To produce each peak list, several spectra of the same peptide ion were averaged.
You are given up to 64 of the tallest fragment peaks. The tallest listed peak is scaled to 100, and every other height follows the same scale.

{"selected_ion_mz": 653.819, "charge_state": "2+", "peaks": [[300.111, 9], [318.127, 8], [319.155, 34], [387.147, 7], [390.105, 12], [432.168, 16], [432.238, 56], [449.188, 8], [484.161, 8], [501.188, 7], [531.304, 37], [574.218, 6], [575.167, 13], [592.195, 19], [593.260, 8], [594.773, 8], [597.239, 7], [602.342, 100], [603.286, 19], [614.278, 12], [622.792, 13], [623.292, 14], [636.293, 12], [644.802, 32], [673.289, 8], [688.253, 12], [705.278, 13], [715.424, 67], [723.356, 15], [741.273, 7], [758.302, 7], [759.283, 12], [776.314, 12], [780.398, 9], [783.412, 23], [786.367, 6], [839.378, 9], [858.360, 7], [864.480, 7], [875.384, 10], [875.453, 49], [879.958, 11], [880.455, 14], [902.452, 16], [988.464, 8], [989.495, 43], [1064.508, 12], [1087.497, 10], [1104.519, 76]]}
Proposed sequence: TTDNC[Carbamidomethyl]IAVLGDK
Confidence: 99%
Chemical formula: C53H91N15O21S | Matched intensity: 74% | Backbone bonds with an ion: 9 of 11
Assignments: {"602.342": "y6", "1104.519": "y10", "715.424": "y7", "432.238": "y4", "875.453": "y8", "989.495": "y9", "531.304": "y5", "319.155": "y3", "644.802": "precursor-H2O 2+", "603.286": "y11 2+", "592.195": "b5", "432.168": "b4", "705.278": "b6", "575.167": "b5-NH3", "688.253": "b6-NH3", "390.105": "internal-DNC[Carbamidomethyl]", "776.314": "b7", "759.283": "b7-NH3", "875.384": "b8", "1087.497": "y10-NH3", "300.111": "b3-H2O", "594.773": "y11-NH3 2+", "318.127": "b3", "988.464": "b9", "858.360": "b8-NH3", "758.302": "b7-H2O"}

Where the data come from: Origin (species): Zea mays. Fragmentation was carried out by CID.